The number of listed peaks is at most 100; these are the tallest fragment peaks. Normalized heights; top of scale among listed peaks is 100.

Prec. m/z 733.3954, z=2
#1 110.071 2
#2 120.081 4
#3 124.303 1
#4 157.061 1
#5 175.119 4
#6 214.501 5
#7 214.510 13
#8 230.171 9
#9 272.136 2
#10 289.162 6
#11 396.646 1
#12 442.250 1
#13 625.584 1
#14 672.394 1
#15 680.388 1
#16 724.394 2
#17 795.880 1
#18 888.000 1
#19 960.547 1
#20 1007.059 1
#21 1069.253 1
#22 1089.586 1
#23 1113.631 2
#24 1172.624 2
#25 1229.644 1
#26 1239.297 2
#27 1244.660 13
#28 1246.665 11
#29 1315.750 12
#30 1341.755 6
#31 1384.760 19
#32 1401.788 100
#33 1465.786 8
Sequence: [TMT6plex]-M[Oxidation]EANK[TMT6plex]ENR
ID confidence: 90%
Mods: a TMT 6/10/11-plex tag on the N-terminus, oxidation on M1 and a TMT 6/10/11-plex tag on K5 | Formula: C54[13C]8H106N16[15N]2O20S | Calculated monoisotopic mass: 1464.7761 Da | Share of listed intensity explained: 15% | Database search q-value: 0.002 | Protein match: Stathmin (STMN1, P16949)
Fragment annotation:
230.171	tag ion
1465.786	precursor+
289.162	y2+
175.119	y1+
1113.631	b6-CH4SO+
724.394	precursor-H2O++
272.136	y2-NH3+
442.250	b2-CH4SO+
960.547	y6+
1089.586	y7+

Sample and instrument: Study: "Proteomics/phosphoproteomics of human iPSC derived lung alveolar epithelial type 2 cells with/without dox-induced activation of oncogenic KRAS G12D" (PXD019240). In terms of species, the sample is from Homo sapiens. Conditions of this sample: strain: iPSC line with NKX2-1 GFP and SFTPC tdTomato reporters; material: iPSC-derived alveolar epithelial type 2 cells; genotype: doxycycline-inducible KRAS G12D in AAVS1; extract: whole proteome; tmt mix: doxycycline vs vehicle. Cleavage enzyme: trypsin. Measured on Q Exactive HF-X. Where isotope peaks gave a fragment's charge, it was converted to its singly charged m/z.